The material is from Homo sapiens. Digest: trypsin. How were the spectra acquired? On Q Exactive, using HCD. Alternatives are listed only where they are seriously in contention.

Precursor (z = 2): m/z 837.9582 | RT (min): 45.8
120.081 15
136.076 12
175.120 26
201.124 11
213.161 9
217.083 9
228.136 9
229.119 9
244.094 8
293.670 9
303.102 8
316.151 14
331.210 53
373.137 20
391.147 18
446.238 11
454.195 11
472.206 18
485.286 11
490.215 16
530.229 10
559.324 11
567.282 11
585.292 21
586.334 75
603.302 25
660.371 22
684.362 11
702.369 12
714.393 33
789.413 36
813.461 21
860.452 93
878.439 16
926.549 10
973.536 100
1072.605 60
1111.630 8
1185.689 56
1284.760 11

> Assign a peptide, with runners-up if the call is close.
1) SSSEVLVLAETLDGVR | confident, 99%

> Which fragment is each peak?
973.536,y9
860.452,y8
1072.605,y10
1185.689,y11
331.210,y3
789.413,y7
175.120,y1
603.302,b6
660.371,y6
585.292,b6-18
373.137,b4-18
472.206,b5-18
391.147,b4
490.215,b5
316.151,int SEV
702.369,b7
559.324,y5
684.362,b7-18
201.124,int EV-28
446.238,y4
1284.760,y12
217.083,int SE
229.119,int EV
213.161,int VL
244.094,b3-18

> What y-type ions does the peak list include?
y1, y3, y4, y5, y6, y7, y8, y9, y10, y11 and y12.